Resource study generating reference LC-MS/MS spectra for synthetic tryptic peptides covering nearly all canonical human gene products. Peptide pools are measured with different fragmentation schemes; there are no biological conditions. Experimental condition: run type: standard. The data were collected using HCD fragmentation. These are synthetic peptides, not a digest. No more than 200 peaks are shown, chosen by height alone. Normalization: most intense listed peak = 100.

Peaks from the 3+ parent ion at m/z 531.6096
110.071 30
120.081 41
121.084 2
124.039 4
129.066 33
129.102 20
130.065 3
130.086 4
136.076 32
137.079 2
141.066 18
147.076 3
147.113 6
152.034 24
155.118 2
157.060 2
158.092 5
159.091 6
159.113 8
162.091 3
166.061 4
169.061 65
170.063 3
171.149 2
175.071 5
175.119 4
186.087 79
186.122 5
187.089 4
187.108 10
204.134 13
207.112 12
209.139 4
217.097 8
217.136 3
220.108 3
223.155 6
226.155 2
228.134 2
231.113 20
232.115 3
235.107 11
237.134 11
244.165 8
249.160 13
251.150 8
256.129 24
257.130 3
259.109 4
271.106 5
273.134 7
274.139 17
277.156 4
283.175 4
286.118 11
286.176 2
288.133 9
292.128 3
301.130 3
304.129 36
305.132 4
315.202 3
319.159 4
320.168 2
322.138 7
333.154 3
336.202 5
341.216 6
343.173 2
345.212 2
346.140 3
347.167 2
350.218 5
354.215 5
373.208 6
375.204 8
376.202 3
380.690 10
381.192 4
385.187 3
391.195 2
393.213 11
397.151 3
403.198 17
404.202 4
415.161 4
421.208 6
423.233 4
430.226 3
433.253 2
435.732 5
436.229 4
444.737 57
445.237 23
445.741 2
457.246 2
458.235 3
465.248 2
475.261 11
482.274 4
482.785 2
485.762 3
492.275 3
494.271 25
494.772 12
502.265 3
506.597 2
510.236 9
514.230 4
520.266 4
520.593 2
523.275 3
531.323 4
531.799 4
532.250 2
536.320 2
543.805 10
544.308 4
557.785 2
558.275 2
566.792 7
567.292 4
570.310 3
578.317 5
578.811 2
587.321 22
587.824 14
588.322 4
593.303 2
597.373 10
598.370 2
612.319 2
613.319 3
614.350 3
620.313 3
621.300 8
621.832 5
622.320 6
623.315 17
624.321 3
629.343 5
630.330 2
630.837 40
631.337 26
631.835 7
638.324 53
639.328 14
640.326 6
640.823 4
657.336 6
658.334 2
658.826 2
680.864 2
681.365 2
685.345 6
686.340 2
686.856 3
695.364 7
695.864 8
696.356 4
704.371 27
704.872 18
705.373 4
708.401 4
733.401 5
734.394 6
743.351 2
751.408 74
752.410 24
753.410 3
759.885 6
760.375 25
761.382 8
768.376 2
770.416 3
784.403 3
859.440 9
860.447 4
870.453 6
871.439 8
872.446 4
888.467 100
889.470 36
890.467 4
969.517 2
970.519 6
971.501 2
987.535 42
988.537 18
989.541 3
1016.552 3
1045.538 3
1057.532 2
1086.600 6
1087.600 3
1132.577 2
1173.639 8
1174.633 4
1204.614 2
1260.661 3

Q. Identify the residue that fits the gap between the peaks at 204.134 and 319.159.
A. The match is aspartate (D): gap 115.025, residue mass 115.027.

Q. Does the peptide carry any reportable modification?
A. Negative.

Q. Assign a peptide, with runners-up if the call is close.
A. GQFSSVVHLYRDGK - 99%

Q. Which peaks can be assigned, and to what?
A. 147.11 = y1; 204.13 = y2; 319.16 = y3; 475.26 = y4; 638.32 = y5; 751.41 = y6; 888.47 = y7; 444.74 = y7^2+; 987.54 = y8; 494.27 = y8^2+; 1086.60 = y9; 543.81 = y9^2+; 1173.64 = y10; 587.32 = y10^2+; 1260.66 = y11; 630.84 = y11^2+; 704.37 = y12^2+; 186.09 = b2; 333.15 = b3; 129.10 = y1-H2O; 130.09 = y1-NH3; 186.12 = y2-H2O; 187.11 = y2-NH3; 457.25 = y4-H2O; 458.24 = y4-NH3; 620.31 = y5-H2O; 621.30 = y5-NH3; 733.40 = y6-H2O; 870.45 = y7-H2O; 871.44 = y7-NH3; 435.73 = y7-H2O^2+; 969.52 = y8-H2O; 485.76 = y8-NH3^2+; 578.32 = y10-H2O^2+; 578.81 = y10-NH3^2+; 621.83 = y11-H2O^2+; 622.32 = y11-NH3^2+; 695.36 = y12-H2O^2+; 695.86 = y12-NH3^2+; 759.89 = y13-NH3^2+; 169.06 = b2-NH3; 686.34 = b12-H2O^2+; 158.09 = a2; 147.08 = int(SS-CO); 157.06 = int(SS-H2O); 175.07 = int(SS); 207.11 = int(FS-CO); 209.14 = int(VH-CO); 217.10 = int(FS-H2O); 223.16 = int(HL-CO); 235.11 = int(FS); 237.13 = int(VH); 249.16 = int(LY-CO); 251.15 = int(HL); 256.13 = int(SSV-H2O); 274.14 = int(SSV); 277.16 = int(LY); 286.18 = int(SVV); 304.13 = int(FSS-H2O); 322.14 = int(FSS); 336.20 = int(VVH); 350.22 = int(VHL); 373.21 = int(SSVV); 421.21 = int(FSSV); 423.23 = int(SVVH); 433.25 = int(LYR); 570.31 = int(HLYR); 110.07 = immonium H; 120.08 = immonium F; 136.08 = immonium Y; 121.08 = immonium F isotope; 137.08 = immonium Y isotope; 170.06 = b2-NH3 isotope; 187.09 = b2 isotope; 257.13 = int(SSV-H2O) isotope; 305.13 = int(FSS-H2O) isotope; 445.24 = y7^2+ isotope; 445.74 = y7^2+ 2nd isotope; 494.77 = y8^2+ isotope; 544.31 = y9^2+ isotope; 587.82 = y10^2+ isotope; 588.32 = y10^2+ 2nd isotope; 631.34 = y11^2+ isotope; 631.84 = y11^2+ 2nd isotope; 639.33 = y5 isotope; 640.33 = y5 2nd isotope; 704.87 = y12^2+ isotope; 705.37 = y12^2+ 2nd isotope; 752.41 = y6 isotope; 753.41 = y6 2nd isotope; 872.45 = y7-NH3 isotope; 889.47 = y7 isotope; 890.47 = y7 2nd isotope; 988.54 = y8 isotope; 989.54 = y8 2nd isotope; 1087.60 = y9 isotope; 1174.63 = y10 isotope